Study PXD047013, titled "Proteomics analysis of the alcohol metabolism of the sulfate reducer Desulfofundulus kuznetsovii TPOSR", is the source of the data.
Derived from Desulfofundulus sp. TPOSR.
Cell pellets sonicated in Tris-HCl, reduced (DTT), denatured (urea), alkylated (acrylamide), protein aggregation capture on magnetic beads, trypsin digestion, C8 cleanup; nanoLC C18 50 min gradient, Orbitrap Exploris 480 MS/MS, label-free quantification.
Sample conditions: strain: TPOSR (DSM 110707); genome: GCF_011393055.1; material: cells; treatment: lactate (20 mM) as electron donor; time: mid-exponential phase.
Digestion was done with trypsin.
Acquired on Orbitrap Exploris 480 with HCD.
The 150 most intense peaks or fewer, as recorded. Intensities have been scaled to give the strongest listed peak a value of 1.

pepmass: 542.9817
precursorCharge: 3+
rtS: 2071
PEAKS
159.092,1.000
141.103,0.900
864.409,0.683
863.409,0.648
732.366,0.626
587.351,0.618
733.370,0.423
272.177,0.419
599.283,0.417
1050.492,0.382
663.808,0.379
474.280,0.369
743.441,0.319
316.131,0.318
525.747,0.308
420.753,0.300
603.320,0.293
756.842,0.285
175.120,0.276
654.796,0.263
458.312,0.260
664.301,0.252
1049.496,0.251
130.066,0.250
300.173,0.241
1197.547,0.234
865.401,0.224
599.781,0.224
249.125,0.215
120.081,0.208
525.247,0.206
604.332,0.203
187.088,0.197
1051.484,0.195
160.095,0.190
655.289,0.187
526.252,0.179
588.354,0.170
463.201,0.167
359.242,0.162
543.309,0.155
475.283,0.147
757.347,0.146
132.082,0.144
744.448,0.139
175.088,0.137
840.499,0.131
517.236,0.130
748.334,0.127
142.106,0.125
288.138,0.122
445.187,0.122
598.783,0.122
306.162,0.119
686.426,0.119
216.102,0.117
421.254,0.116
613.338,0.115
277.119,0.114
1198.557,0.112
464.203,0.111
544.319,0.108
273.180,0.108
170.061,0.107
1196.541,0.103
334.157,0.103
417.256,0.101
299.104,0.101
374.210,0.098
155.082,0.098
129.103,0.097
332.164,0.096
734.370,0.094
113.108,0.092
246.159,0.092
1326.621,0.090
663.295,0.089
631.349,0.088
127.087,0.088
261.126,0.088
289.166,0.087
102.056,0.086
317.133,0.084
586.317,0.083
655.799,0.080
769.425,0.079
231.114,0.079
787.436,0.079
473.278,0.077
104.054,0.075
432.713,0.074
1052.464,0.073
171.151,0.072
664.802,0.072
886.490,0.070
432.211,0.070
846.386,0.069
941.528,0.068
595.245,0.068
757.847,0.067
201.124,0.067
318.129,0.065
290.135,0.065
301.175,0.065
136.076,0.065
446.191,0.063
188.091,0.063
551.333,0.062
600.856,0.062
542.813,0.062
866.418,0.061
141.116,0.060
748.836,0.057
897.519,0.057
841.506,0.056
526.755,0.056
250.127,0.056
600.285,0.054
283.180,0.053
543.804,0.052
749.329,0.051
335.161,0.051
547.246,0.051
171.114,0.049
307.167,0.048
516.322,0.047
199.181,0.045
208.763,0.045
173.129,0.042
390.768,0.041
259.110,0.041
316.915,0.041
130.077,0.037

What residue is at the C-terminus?
R, that is, arginine.

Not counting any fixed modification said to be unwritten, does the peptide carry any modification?
No modification to report.

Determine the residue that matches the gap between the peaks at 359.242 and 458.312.
The residue mass of valine (V) is 99.068, which matches the gap of 99.070.

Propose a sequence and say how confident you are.
APYIVSVGPGVEVLAR
Certainty: 99%

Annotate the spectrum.
141.103 is a(2), 587.351 is y(5), 743.441 is y(7), 420.753 is y(8)(2+), 175.120 is y(1), 458.312 is y(4), 588.354 is y(5) 13C, 359.242 is y(3), 744.448 is y(7) 13C, 840.499 is y(8), 142.106 is a(2) 13C, 686.426 is y(6), 421.254 is y(8)(2+) 13C, 613.338 is b(6)-18, 374.210 is internal PYI, 332.164 is b(3), 246.159 is y(2), 631.349 is b(6), 102.056 is E immonium, 769.425 is b(8)-18, 787.436 is b(8), 473.278 is internal PYIV, 136.076 is Y immonium, 897.519 is y(9), 841.506 is y(8) 13C
Likely interfering peptide: IWEFWMEEGKNR [z=3] - 289.166 is y(2), 300.173 is b(2), 474.280 is y(4), 603.320 is y(5), 732.366 is y(6), 863.409 is y(7), 1049.496 is y(8)